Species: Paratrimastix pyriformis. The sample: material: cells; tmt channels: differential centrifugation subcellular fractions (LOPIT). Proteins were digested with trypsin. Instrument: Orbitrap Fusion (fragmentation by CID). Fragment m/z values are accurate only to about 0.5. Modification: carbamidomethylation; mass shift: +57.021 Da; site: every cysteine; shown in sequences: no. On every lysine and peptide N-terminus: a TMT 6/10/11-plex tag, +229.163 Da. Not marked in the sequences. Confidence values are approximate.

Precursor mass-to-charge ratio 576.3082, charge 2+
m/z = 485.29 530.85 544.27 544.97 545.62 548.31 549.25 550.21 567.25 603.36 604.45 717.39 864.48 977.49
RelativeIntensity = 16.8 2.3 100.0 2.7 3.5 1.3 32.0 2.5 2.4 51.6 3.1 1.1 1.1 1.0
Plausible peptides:
1. GM(ox)DPAFLR: 99%
Mods: oxidation on M2
Elemental formula: C48[13C]4H83N12[15N]O14S
Error: +0.9 ppm
Share of listed intensity explained: 43%
Backbone bonds with an ion: 4 of 7
Protein: 60S ribosomal protein L29 (PAPYR_9767, A0ABQ8UAC0)
Order taken from the database: G1-D3, P4-A5
Identified fragments:
b3+: 549.25
b3+ iso1: 550.21
precursor-H2O++: 567.25
y5+: 603.36
y5+ iso1: 604.45
b5+: 717.39
b6+: 864.48
b7+: 977.49